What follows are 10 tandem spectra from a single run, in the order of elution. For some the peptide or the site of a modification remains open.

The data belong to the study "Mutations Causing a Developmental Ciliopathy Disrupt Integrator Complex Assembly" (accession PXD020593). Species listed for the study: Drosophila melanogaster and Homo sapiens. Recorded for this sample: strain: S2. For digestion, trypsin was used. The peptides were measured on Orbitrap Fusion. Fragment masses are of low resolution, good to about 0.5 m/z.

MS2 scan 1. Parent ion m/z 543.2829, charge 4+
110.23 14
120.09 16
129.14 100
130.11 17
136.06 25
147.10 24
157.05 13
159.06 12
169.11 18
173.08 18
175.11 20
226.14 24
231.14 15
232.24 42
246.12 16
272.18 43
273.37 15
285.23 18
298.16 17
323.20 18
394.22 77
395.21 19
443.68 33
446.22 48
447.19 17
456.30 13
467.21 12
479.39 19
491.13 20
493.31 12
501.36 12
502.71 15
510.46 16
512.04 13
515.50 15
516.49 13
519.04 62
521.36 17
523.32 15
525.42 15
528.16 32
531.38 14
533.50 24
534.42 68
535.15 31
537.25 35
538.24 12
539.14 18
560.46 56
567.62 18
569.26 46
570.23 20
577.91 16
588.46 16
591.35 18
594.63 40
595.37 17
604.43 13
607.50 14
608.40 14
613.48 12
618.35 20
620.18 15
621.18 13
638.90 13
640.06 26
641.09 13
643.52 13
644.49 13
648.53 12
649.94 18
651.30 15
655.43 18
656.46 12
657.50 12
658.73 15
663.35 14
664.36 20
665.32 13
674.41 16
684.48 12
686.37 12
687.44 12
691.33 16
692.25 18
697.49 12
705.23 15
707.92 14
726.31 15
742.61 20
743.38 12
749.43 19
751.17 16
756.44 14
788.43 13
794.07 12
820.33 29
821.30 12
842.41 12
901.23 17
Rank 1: no peptide assigned
Precursor neutral mass: 2169.102 Da

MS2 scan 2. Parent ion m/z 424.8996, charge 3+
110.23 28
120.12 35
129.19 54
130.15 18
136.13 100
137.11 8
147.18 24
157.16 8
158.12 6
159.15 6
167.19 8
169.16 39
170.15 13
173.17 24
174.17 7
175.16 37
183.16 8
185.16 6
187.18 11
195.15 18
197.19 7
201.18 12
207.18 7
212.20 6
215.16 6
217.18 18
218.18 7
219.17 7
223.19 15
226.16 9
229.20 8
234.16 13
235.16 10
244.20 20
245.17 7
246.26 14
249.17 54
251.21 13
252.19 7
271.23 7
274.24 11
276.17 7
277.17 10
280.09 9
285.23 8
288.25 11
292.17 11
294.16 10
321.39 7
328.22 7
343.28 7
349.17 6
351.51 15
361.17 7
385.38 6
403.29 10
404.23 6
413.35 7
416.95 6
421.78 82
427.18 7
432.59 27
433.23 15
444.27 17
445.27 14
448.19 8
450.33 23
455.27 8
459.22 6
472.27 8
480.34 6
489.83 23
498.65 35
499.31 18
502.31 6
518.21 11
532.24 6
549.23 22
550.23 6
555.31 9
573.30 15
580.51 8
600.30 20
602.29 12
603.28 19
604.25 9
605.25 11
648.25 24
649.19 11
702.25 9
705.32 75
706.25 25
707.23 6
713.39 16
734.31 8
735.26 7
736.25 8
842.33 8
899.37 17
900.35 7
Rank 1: IYPGHGVQFVR
Confidence in the match: firm
Mods: none
Formula: C60H89N17O14
Backbone bonds with an ion: 8 of 10
Protein's organism: Drosophila melanogaster
Precursor neutral mass: 1271.677 Da
Residues the ladder does not order: I1-Y2, Q8-F9
Explained peaks: 120.12 (imm F); 136.13 (imm Y); 175.16 (y(1)); 249.17 (a(2)); 274.24 (y(2)); 277.17 (b(2)); 421.78 (y(7)²⁺); 450.33 (y(8)²⁺); 498.65 (y(9)²⁺); 532.24 (y(4)-NH3); 549.23 (y(4)); 648.25 (y(5)); 649.19 (y(5) isotope); 705.32 (y(6)); 706.25 (y(6) isotope); 842.33 (y(7)); 899.37 (y(8)); 900.35 (y(8) isotope)

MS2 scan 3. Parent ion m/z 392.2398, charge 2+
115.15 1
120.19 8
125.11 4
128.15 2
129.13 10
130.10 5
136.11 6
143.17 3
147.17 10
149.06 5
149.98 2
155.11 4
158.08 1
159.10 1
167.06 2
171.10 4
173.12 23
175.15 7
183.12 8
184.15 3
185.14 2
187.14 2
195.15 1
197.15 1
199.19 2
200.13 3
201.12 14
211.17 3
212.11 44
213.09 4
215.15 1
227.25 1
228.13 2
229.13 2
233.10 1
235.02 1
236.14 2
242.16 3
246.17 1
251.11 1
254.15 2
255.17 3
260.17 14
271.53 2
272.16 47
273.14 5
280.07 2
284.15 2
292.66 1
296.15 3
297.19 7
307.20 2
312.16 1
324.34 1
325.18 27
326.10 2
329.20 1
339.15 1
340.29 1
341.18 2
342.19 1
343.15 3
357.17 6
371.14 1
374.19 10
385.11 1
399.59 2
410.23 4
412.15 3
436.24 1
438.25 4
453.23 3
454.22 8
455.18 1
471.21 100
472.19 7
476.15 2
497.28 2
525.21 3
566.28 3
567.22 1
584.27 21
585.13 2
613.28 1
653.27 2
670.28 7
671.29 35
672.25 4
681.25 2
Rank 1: QALNLPK
Confidence in the match: speculative
Precursor neutral mass: 782.465 Da
Explained peaks: 129.13 (y(1)-H2O); 147.17 (y(1)); 183.12 (b(2)-NH3); 200.13 (b(2)); 296.15 (b(3)-NH3); 357.17 (y(3)); 410.23 (b(4)-NH3); 454.22 (y(4)-NH3); 455.18 (y(4)-NH3 isotope); 471.21 (y(4)); 472.19 (y(4) isotope); 584.27 (y(5)); 585.13 (y(5) isotope)

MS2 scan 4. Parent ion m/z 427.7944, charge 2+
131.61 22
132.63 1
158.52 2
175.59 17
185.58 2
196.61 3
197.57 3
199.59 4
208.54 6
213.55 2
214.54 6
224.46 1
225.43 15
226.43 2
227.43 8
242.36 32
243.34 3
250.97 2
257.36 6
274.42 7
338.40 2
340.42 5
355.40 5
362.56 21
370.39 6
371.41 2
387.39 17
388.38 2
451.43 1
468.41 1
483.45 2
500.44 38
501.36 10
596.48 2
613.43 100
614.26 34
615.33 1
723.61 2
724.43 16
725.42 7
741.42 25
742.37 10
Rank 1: IQIILVR
Confidence in the match: good
Mods: none
Formula: C40H75N11O9
Backbone bonds with an ion: 5 of 6
Precursor neutral mass: 853.574 Da
Residues the ladder does not order: V6-R7
Explained peaks: 225.43 (b(2)-NH3); 242.36 (b(2)); 257.36 (y(2)-NH3); 274.42 (y(2)); 338.40 (b(3)-NH3); 355.40 (b(3)); 370.39 (y(3)-NH3); 371.41 (y(3)-NH3 isotope); 387.39 (y(3)); 388.38 (y(3) isotope); 468.41 (b(4)); 500.44 (y(4)); 501.36 (y(4) isotope); 613.43 (y(5)); 614.26 (y(5) isotope); 723.61 (y(6)-H2O); 741.42 (y(6)); 742.37 (y(6) isotope)

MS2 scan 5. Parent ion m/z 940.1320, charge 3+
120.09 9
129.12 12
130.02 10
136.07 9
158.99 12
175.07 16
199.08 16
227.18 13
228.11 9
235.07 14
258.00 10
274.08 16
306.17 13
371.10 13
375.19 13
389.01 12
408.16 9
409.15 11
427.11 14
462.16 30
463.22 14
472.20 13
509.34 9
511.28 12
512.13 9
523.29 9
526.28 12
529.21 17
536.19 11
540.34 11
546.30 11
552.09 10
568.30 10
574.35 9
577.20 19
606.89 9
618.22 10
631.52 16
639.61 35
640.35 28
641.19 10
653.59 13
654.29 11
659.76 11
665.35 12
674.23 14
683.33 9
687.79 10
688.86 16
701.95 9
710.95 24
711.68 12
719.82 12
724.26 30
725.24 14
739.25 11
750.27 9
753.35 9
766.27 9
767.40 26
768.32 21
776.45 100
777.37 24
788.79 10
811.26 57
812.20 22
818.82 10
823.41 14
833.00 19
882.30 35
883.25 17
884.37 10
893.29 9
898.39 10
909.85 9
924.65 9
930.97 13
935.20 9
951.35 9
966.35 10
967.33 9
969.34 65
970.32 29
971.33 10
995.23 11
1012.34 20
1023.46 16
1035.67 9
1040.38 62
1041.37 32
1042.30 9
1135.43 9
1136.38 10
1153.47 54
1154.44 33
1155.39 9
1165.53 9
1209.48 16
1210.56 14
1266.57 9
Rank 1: no reliable match
Precursor neutral mass: 2817.374 Da

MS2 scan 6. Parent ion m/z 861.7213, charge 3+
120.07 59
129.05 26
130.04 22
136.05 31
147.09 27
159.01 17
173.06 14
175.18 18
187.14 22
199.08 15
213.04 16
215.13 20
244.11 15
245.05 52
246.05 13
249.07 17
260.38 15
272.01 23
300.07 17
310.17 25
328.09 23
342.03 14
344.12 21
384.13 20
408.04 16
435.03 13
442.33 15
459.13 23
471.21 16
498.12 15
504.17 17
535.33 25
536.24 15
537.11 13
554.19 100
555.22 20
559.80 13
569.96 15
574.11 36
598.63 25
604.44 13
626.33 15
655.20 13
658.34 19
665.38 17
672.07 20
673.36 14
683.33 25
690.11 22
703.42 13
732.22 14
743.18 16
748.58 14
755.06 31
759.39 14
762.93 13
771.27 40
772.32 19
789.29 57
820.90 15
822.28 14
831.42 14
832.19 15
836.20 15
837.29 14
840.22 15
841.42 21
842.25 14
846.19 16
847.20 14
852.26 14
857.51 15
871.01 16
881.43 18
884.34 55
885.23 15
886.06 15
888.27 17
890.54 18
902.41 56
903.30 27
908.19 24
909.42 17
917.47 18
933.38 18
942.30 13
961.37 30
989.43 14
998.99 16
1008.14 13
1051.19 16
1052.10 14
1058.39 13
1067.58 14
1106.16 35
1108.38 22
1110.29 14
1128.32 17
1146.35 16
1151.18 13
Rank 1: EFEFHVIPM[+15.9949]VDDFDYEPFYK
Confidence in the match: firm
Mods: oxidation on M9
Formula: C124H163N23O36S
Backbone bonds with an ion: 9 of 19
Protein's organism: Drosophila melanogaster
Precursor neutral mass: 2582.142 Da
Residues the ladder does not order: E1-V6, P8-M9, V10-D12, D14-Y15, P17-F18
Explained peaks: 120.07 (imm F); 129.05 (y(1)-H2O); 136.05 (imm Y); 147.09 (y(1)); 249.07 (a(2)); 310.17 (y(2)); 554.19 (y(4)); 555.22 (y(4) isotope); 574.11 (b(9)²⁺); 683.33 (y(5)); 771.27 (b(6)-H2O); 772.32 (b(6)-H2O isotope); 789.29 (b(6)); 841.42 (y(13)²⁺); 884.34 (b(7)-H2O); 885.23 (b(7)-H2O isotope); 902.41 (b(7)); 903.30 (b(7) isotope); 961.37 (y(7)); 1108.38 (y(8))

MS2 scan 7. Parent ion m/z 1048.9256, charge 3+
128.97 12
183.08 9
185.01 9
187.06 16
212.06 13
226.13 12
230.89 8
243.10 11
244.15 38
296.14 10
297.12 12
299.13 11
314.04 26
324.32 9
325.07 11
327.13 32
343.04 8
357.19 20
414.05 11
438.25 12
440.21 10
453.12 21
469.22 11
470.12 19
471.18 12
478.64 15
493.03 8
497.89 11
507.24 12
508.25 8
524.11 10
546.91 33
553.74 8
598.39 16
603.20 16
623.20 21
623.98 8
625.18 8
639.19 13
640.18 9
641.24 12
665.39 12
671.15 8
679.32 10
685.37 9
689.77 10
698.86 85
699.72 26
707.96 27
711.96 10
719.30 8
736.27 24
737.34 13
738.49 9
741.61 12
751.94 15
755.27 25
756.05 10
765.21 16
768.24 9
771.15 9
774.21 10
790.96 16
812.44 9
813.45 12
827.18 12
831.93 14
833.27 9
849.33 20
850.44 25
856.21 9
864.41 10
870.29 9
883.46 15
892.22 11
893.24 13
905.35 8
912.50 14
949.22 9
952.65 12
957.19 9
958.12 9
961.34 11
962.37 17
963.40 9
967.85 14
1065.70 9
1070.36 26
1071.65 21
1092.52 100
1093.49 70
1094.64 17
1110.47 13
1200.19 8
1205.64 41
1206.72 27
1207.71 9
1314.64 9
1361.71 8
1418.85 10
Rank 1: not identified
Precursor neutral mass: 3143.755 Da

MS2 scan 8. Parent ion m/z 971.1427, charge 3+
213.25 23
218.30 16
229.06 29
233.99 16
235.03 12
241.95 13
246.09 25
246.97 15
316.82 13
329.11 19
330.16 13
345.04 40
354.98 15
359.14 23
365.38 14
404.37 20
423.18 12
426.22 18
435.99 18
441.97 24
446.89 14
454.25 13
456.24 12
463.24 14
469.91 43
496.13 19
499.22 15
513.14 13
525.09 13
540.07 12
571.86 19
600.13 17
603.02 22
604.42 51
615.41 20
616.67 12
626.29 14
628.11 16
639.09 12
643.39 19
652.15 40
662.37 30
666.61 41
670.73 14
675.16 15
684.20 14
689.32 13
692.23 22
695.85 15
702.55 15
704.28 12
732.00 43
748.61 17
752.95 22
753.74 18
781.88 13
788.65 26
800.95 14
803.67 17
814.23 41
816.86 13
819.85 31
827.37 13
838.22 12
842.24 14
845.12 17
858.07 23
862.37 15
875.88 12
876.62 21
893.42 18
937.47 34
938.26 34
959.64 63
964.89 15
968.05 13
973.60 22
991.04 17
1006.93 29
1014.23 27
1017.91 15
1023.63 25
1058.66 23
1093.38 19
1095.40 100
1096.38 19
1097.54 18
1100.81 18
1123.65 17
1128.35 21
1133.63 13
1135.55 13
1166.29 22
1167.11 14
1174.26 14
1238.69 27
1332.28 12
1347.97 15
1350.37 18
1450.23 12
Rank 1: none found
Precursor neutral mass: 2910.406 Da

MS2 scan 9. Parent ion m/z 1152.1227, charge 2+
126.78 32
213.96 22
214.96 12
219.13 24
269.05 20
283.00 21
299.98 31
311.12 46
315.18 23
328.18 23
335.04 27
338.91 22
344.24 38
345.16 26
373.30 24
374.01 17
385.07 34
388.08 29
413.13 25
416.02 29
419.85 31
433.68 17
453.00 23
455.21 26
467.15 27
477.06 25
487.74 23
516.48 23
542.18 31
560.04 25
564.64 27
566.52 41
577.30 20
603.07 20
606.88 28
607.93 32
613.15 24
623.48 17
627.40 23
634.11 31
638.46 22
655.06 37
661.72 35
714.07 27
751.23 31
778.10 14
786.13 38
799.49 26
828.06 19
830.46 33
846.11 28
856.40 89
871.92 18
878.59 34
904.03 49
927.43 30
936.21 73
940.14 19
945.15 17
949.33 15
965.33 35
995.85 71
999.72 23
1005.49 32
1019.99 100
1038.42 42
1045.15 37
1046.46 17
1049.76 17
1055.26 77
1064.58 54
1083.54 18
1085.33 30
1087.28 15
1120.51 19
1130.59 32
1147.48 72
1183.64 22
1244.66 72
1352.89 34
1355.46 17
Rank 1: no peptide assigned
Precursor neutral mass: 2302.231 Da

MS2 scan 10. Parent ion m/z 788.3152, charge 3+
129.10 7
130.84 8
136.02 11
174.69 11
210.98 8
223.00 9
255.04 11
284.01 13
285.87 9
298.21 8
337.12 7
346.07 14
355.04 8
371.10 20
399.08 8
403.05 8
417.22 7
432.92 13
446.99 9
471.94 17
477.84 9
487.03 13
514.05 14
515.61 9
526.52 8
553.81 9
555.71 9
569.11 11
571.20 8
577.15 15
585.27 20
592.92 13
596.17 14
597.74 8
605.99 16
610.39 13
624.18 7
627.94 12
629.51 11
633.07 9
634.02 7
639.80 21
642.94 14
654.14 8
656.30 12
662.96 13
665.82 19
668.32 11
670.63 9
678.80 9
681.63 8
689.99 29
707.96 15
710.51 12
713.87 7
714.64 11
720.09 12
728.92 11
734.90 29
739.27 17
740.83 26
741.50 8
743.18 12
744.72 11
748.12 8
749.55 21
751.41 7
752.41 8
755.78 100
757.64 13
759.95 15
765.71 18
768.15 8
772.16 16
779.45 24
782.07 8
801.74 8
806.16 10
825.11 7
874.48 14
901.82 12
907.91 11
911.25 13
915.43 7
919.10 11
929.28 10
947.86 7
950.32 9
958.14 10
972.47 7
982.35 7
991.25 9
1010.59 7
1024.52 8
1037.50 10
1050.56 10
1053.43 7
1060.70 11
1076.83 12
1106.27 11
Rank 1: not identified
Precursor neutral mass: 2361.924 Da